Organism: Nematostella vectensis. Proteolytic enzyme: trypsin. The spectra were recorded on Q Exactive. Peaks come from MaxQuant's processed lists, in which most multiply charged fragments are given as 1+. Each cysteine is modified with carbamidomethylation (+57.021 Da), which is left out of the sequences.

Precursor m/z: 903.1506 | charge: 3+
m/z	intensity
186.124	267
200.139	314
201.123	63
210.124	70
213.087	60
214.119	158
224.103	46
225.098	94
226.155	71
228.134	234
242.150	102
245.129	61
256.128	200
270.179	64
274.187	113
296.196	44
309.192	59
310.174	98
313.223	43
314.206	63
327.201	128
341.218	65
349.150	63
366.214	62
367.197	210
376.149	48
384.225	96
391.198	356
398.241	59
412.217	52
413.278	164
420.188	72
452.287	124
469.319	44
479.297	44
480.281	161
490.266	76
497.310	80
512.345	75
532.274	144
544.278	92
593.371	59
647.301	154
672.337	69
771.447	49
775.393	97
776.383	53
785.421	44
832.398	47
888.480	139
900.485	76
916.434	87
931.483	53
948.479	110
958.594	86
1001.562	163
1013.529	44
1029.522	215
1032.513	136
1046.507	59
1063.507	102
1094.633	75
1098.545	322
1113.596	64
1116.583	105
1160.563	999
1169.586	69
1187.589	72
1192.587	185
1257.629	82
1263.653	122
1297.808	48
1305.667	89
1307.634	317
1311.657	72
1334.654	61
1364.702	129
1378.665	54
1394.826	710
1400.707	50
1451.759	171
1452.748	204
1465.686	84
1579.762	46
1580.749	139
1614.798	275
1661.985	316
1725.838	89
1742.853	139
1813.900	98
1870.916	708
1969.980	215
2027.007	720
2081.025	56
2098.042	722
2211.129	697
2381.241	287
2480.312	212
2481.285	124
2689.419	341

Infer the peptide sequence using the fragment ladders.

Neutral mass 2706.430 Da (precursor m/z 903.1506, 3+).

Take water plus a proton (19.018) as the start and read the y series from the C-terminus:
y2 274.187: +255.169 = tentatively R + V, order unknown
y4 532.274: +258.087 = a gap consistent with E + E
y5 647.301: +115.027 = D
y6 775.393: +128.092 = K
y7 888.480: +113.087 = L/I
y8 1001.562: +113.082 = L/I
y9 1116.583: +115.021 = D
y10 1263.653: +147.070 = F
y11 1364.702: +101.049 = T
y13 1614.798: +250.096 = tentatively S + Y, order unknown
y14 1742.853: +128.055 = Q
y15 1813.900: +71.047 = A
y16 1870.916: +57.016 = G
y17 1969.980: +99.064 = V
y18 2027.007: +57.027 = G
y19 2098.042: +71.035 = A
y20 2211.129: +113.087 = L/I
y22 2381.241: +170.112 = tentatively A + V, or G + L/I, order unknown
y23 2480.312: +99.071 = V
What remains between the final y ion and the whole peptide (MH+)? 227.13 = tentatively A + R, or L/I + N, or Q + V, order unknown

b series, read from the N-terminus, starting from a proton (1.007):
b2 228.134: +227.127 = tentatively A + R, or L/I + N, or Q + V, order unknown
b3 327.201: +99.067 = V
b4 384.225: +57.024 = G
b5 497.310: +113.085 = L/I

Combined: <gap 227.127>VGLLAGVGAQ<gap 250.096>TFDLLKD<gap 258.087><gap 255.169>. These steps give only the mass of each gap. Read L as L or I.

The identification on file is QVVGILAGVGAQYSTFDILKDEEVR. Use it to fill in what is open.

The gap of 227.127 is QV, calculated 227.127.
The gap of 250.096 is YS, calculated 250.095.
The gap of 258.087 is EE, calculated 258.085.
The gap of 255.169 is VR, calculated 255.170.
Calculated mass 2706.423 Da; observed 2706.430 Da.

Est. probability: 99%
Peaks accounted for: [(200.139, "a2"), (210.124, "b2-H2O"), (214.119, "int(GVG)"), (228.134, "b2"), (242.150, "int(LAG)"), (270.179, "int(VGI)"), (274.187, "y2"), (309.192, "b3-H2O"), (310.174, "b3-NH3"), (327.201, "b3"), (341.218, "int(LAGV)"), (366.214, "b4-H2O"), (367.197, "b4-NH3"), (384.225, "b4"), (420.188, "int(GAQY)"), (479.297, "b5-H2O"), (480.281, "b5-NH3"), (497.310, "b5"), (532.274, "y4"), (593.371, "b6-NH3"), (647.301, "y5"), (775.393, "y6"), (888.480, "y7"), (1001.562, "y8"), (1116.583, "y9"), (1263.653, "y10"), (1364.702, "y11"), (1614.798, "y13"), (1725.838, "y14-NH3"), (1742.853, "y14"), (1813.900, "y15"), (1870.916, "y16"), (1969.980, "y17"), (2027.007, "y18"), (2081.025, "y19-NH3"), (2098.042, "y19"), (2211.129, "y20"), (2381.241, "y22"), (2480.312, "y23")]